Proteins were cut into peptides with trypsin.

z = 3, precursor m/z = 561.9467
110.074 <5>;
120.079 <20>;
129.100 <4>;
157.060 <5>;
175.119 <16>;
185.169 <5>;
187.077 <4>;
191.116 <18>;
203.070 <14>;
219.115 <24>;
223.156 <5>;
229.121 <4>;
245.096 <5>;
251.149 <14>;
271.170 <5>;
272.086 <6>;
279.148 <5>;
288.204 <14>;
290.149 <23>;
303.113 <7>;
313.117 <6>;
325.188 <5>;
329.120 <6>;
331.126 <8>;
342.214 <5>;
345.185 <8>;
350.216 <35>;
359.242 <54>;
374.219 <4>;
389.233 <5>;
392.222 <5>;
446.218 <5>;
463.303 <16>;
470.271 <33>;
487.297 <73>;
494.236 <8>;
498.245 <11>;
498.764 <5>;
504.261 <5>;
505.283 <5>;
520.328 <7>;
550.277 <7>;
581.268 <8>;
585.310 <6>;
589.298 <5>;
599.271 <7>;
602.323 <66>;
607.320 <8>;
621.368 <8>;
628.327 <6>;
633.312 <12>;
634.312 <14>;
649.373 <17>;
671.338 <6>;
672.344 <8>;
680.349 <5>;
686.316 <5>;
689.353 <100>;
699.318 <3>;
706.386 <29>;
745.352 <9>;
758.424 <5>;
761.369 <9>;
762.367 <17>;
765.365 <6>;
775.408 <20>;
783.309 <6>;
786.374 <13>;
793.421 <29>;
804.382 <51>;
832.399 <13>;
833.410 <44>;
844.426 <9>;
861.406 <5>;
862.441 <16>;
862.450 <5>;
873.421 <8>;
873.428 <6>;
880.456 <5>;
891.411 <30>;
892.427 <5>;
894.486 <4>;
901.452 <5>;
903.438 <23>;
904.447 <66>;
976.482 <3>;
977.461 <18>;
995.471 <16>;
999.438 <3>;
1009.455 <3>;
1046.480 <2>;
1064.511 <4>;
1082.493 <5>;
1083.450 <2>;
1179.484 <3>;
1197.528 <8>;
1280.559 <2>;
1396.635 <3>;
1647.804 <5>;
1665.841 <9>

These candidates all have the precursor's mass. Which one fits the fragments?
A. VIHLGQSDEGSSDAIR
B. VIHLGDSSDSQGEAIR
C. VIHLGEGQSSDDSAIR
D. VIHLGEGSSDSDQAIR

Answer: D
b and y ions that find a matching peak: 7 for A, 7 for B, 10 for C and 24 for D.

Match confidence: near certain, 99%
Interpreted peaks:
175.119,y1
185.169,a2
203.070,SD internal
223.156,b4-H2O++
251.149,IH internal
271.170,y2-NH3
288.204,y2
313.117,SDQ-H2O internal
325.188,b6++
331.126,SDQ internal
342.214,y3-NH3
345.185,y6++
350.216,b3
359.242,y3
446.218,y8++
463.303,b4
470.271,y4-NH3
487.297,y4
498.245,b10++
520.328,b5
585.310,y5-NH3
599.271,b12++
602.323,y5
621.368,a6
649.373,b6
671.338,y6-H2O
672.344,y6-NH3
689.353,y6
706.386,b7
775.408,b8-H2O
786.374,y7-H2O
793.421,b8
804.382,y7
862.441,b9-H2O
873.421,y8-H2O
880.456,b9
891.411,y8
892.427,y8 isotope
977.461,b10-H2O
995.471,b10
1064.511,b11-H2O
1082.493,b11
1197.528,b12
1396.635,b14